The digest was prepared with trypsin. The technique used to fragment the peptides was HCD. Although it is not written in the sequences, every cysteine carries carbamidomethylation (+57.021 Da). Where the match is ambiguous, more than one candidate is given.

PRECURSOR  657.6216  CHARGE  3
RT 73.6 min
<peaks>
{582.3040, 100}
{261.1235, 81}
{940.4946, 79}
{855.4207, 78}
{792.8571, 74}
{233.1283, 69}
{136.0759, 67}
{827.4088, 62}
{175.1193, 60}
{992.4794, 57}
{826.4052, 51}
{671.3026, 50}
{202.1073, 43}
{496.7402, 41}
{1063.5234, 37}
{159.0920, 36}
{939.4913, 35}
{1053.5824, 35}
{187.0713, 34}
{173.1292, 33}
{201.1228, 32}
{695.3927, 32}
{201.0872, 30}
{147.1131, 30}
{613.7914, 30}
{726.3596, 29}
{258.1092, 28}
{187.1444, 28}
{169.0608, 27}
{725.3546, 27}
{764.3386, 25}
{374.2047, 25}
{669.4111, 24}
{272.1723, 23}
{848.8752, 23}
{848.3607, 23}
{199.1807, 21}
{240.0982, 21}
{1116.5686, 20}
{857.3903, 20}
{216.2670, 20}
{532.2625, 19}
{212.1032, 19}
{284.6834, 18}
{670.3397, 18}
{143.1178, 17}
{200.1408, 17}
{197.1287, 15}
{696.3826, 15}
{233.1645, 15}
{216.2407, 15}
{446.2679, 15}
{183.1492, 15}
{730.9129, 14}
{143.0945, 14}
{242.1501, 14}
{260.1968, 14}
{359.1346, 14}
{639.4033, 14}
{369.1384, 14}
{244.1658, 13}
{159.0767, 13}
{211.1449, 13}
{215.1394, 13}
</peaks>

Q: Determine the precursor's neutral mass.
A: Applying (m/z − 1.00728) × 3 yields 1969.843 Da.

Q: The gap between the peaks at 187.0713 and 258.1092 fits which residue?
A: With a residue mass of 71.0371, alanine (A) matches the gap of 71.0379.

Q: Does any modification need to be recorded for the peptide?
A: No, none to report.

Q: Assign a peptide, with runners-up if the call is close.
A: EGAEGWDYAHCLPYFR - 99%

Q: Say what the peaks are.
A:
ion	m/z
immonium Y	136.0759
a2	159.0767
immonium W	159.0920
b2-H2O	169.0608
y1	175.1193
int(LP-CO)	183.1492
b2	187.0713
int(AE)	201.0872
int(LP)	211.1449
int(PY-CO)	233.1283
b3-H2O	240.0982
b3	258.1092
int(PY)	261.1235
int(GWD)	359.1346
b4-H2O	369.1384
y7^2+	496.7402
y8^2+	532.2625
y4	582.3040
y9^2+	613.7914
y10^2+	671.3026
y5	695.3927
y11^2+	764.3386
y12^2+	792.8571
y13-NH3^2+	848.8752
y6	855.4207
y7	992.4794
y8	1063.5234

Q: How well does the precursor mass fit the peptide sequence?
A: Calculated m/z: 657.6212; error: +0.6 ppm.

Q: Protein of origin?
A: Choline dehydrogenase, mitochondrial (Chdh, Q8BJ64), residues 155 to 170.